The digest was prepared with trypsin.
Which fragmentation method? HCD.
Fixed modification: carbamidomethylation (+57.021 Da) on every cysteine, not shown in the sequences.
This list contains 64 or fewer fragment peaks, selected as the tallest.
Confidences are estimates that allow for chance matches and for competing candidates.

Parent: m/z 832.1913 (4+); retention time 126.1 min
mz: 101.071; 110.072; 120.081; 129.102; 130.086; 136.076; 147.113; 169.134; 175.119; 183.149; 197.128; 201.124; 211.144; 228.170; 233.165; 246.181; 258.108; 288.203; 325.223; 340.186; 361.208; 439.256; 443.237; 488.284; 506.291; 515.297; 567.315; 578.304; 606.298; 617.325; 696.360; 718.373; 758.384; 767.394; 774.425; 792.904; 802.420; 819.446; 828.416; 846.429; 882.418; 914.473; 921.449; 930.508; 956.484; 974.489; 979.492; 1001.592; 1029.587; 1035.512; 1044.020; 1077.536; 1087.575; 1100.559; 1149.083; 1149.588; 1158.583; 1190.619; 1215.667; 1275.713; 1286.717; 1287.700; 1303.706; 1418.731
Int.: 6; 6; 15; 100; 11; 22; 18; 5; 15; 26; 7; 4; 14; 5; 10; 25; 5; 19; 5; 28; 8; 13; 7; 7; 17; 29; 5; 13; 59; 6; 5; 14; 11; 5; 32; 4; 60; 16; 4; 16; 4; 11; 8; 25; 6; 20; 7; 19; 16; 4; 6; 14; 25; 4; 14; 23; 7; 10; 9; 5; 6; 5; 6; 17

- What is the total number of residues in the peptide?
  Residues: 30.

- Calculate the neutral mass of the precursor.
  Mass (neutral) 3324.736 Da, computed as (m/z − 1.00728) × 4.

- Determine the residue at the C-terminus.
  Residue: arginine (R).

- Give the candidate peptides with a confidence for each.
  RAASGYPVKVPLEVQEADEAKLQQTEAELR
ID confidence: confident, 99%
Close rivals: none

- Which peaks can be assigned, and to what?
  802.42 b_8, 606.30 b_6, 774.43 a_8, 515.30 b_10++, 340.19 internal PLE, 183.15 internal PL-CO, 1087.58 y_9, 930.51 b_9, 1149.59 y_20++ M+1, 136.08 imm Y, 974.49 y_8, 288.20 y_2, 1001.59 a_10, 506.29 b_10-H2O++, 1029.59 b_10, 846.43 y_7, 175.12 y_1, 211.14 internal PL, 1149.08 y_20++, 718.37 y_6, 439.26 internal VPLE, 578.30 a_6, 1215.67 y_10, 921.45 y_16-NH3++, 488.28 y_4, 197.13 internal PV, 979.49 y_17++, 443.24 b_5, 956.48 y_8-H2O, 101.07 imm Q, 1286.72 y_11, 1044.02 y_18++, 617.33 y_5, 169.13 internal PV-CO, 325.22 internal PVK, 228.17 internal VK, 258.11 internal QE, 696.36 internal PLEVQE, 567.32 internal PLEVQ, 1100.56 y_19++, 792.90 y_14-NH3++, 828.42 y_7-H2O, 1035.51 y_18-NH3++

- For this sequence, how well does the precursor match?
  +1.4 ppm, based on a calculated m/z of 832.1901.

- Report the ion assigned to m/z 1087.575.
  The ion observed at m/z 1087.575 is y_9. It represents the last 9 residues (LQQTEAELR), charge 1+.

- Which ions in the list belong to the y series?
  y1, y2, y4, y5, y6, y7, y8, y9, y10, y11, y17, y18, y19 and y20.

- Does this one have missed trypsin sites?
  3 altogether: after R1, K9 and K21.